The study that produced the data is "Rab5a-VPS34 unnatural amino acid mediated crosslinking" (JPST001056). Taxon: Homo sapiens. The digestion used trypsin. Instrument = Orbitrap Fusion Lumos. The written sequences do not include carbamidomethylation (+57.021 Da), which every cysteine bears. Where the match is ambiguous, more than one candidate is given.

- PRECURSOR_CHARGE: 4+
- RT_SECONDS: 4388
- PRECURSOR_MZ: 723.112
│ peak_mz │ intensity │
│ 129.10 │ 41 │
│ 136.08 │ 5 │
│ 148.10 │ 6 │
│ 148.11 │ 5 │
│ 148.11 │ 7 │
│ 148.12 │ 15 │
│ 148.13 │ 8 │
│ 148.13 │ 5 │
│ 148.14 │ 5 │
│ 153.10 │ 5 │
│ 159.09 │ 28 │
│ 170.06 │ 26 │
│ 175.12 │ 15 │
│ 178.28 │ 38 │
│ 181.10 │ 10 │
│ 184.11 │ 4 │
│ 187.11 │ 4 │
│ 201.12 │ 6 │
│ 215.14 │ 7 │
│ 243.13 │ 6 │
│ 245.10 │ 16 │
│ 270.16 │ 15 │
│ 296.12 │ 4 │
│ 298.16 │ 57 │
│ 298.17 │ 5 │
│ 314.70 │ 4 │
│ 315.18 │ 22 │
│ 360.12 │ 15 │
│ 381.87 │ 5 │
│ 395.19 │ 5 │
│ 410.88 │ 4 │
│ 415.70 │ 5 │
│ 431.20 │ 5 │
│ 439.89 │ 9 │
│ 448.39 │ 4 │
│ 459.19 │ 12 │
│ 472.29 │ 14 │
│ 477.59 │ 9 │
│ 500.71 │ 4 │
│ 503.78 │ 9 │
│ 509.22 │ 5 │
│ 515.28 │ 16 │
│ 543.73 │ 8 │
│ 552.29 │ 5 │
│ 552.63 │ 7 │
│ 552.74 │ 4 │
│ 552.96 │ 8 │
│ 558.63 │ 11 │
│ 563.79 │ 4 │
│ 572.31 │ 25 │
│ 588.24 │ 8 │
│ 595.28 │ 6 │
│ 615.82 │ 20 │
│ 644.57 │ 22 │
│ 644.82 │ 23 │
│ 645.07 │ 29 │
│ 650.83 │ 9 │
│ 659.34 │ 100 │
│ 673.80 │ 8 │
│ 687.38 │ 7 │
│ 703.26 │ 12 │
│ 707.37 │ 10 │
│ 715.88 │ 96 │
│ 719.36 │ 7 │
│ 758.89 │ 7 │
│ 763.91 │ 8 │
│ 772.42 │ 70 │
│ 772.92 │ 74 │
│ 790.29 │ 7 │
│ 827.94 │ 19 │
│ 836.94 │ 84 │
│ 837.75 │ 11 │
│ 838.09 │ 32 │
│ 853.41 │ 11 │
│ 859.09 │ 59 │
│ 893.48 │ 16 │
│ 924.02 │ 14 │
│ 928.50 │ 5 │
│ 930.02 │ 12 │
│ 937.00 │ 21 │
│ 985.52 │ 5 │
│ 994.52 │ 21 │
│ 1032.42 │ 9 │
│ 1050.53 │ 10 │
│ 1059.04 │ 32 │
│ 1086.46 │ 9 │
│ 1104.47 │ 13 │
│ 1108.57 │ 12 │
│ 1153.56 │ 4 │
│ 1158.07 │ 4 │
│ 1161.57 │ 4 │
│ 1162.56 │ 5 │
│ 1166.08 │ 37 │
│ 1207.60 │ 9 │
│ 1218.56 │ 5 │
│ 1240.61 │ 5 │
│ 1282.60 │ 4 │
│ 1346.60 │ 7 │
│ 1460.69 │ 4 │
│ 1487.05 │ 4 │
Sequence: WKPM[Oxidation]DVEDSLELLSSHYTNPTVRR
Reliability: high, 99%
Formula: C126H197N35O41S | Theoretical neutral mass: 2888.4127 Da | Share of listed intensity explained: 73% | Bonds covered: 16 of 23 | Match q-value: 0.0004 | Species: Homo sapiens | Observed mass: 2888.419 Da | Residues the ladder does not order: W1-K2, P3-M4, Y17-N19, P20-R23
Peaks accounted for: 659.34 -> y11++, 715.88 -> y12++, 836.94 -> y14++, 772.92 -> y13++ isotope, 772.42 -> y13++, 859.09 -> y22+++, 298.16 -> b2-NH3, 1166.08 -> y20++, 1059.04 -> y18++, 645.07 -> y22++++ 2nd isotope, 159.09 -> imm. W, 572.31 -> y9++, 644.82 -> y22++++ isotope, 315.18 -> b2, 644.57 -> y22++++, 937.00 -> y16++, 994.52 -> y17++, 615.82 -> y10++, 827.94 -> y14-H2O++, 245.10 -> int. PM[Oxidation], 893.48 -> y15++, 515.28 -> y13+++, 360.12 -> int. PM[Oxidation]D, 175.12 -> y1, 1104.47 -> b9, 459.19 -> int. PM[Oxidation]DV, 1108.57 -> y19++, 703.26 -> int. PM[Oxidation]DVED, 1050.53 -> y18-NH3++, 707.37 -> y12-NH3++, 650.83 -> y11-NH3++, 477.59 -> y12+++, 439.89 -> y11+++, 503.78 -> y8++, 1086.46 -> b9-H2O, 763.91 -> y13-NH3++, 588.24 -> int. PM[Oxidation]DVE, 543.73 -> b9-H2O++, 673.80 -> b11++, 1346.60 -> b11, 215.14 -> int. LE-CO, 243.13 -> int. LE, 201.12 -> int. SL, 381.87 -> y9+++, 136.08 -> imm. Y, 928.50 -> y16-NH3++, 985.52 -> y17-H2O++, 509.22 -> b8++, 1153.56 -> b10-CH4SO, 552.74 -> b9++, 314.70 -> y5++, 563.79 -> y9-NH3++, 1282.60 -> b11-CH4SO, 410.88 -> y10+++, 500.71 -> b8-NH3++